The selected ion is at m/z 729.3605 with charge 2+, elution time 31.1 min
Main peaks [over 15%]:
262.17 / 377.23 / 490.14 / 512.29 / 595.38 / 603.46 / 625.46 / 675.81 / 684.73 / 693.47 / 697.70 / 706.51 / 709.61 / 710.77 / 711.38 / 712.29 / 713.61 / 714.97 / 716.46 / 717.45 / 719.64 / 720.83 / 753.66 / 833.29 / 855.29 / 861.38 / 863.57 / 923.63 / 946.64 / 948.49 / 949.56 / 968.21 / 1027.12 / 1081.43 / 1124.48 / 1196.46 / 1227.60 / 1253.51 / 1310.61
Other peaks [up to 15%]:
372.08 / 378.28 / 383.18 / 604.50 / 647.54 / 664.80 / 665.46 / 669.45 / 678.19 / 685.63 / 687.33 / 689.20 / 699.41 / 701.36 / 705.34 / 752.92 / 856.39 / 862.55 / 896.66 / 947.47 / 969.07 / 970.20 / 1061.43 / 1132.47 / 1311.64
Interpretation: unassigned
Precursor neutral mass: 1456.706 Da

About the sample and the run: Biological source: Bacillus subtilis subsp. subtilis. The proteins were cleaved with trypsin. MS/MS on LTQ Orbitrap, fragmentation by CID. The fragment scans are low resolution (about ±0.5 m/z).